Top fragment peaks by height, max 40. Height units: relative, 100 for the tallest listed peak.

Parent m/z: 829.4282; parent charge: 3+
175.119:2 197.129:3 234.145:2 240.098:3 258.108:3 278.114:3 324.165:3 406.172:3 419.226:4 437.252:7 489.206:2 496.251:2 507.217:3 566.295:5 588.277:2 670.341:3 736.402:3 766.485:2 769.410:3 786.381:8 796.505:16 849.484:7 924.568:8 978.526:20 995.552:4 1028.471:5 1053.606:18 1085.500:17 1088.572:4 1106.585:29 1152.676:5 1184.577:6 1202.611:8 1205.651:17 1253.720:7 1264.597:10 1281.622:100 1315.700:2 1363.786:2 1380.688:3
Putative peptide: VSHLPTTLEQVPVGNQGYFGQSK (secure)
Error: +1.1 ppm
Intensity explained: 74%
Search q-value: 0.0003
Measured neutral mass: 2485.263 Da
Stretches of unproven order: V1-H3, P5-T7, N15-Q16, G17-Y18, G20-Q21, S22-K23
Fragment annotation: 197.129 is int(VP), 234.145 is y2, 240.098 is int(EQ-H2O), 258.108 is int(EQ), 324.165 is b3, 419.226 is y4, 437.252 is b4, 496.251 is int(PVGNQ), 566.295 is y5, 670.341 is int(PTTLEQ), 736.402 is b7, 786.381 is y7, 849.484 is b8, 978.526 is b9, 1028.471 is y9, 1085.500 is y10, 1088.572 is b10-H2O, 1106.585 is b10, 1184.577 is y11, 1205.651 is b11, 1264.597 is y12-NH3, 1281.622 is y12, 1380.688 is y13

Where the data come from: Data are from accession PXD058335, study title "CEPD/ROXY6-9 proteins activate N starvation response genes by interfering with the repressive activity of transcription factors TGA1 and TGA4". Taxon: Arabidopsis thaliana. Sample details: strain: Col-0; material: root; treatment: biotin 150 µM, 1 h; extract: streptavidin pull-down of biotinylated proteins. Cleavage enzyme: trypsin. Instrument: Q Exactive HF. These are deconvoluted peaks, so an ion of higher charge, the precursor included, can appear at its 1+ m/z.